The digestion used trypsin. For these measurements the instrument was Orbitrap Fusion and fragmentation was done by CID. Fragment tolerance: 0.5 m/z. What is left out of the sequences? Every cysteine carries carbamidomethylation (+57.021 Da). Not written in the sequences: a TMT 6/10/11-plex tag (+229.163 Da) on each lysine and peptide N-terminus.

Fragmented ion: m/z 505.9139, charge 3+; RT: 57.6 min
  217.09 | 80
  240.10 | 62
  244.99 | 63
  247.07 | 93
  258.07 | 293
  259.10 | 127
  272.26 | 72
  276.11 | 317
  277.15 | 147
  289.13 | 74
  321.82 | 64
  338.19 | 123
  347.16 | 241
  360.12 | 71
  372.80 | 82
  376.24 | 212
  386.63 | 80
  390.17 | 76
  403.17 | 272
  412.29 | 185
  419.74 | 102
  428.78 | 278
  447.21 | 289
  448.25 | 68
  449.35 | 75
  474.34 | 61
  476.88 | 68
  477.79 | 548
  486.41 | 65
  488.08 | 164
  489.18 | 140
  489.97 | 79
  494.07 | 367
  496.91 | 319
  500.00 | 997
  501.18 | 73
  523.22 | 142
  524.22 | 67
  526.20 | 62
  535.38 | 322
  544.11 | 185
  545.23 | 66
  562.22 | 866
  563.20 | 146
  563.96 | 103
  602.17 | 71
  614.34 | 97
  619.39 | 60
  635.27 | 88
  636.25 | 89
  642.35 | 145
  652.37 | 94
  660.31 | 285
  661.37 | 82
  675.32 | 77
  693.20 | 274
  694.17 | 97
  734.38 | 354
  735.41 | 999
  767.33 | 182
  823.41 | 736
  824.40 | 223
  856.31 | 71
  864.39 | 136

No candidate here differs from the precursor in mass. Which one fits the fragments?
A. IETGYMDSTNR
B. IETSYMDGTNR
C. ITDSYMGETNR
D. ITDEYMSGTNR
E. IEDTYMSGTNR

B. Matched b and y ions stand at 4 for A, 11 for B, 2 for C, 3 for D and 4 for E.

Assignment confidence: 99%
Marked peaks: y2 (289.13); y6 2+ (347.16); y3 (390.17); b5-H2O 2+ (403.17); b5 2+ (412.29); y7 2+ (428.78); y4 (447.21); y4 isotope (448.25); b6 2+ (477.79); parent-H2O 3+ (500.00); y9 2+ (523.22); b7-H2O 2+ (526.20); b7 2+ (535.38); y5 (562.22); y5 isotope (563.20); b9 2+ (614.34); b4-H2O (642.35); b4 (660.31); b4 isotope (661.37); y6 (693.20); y6 isotope (694.17); b5 (823.41); b5 isotope (824.40); y7 (856.31)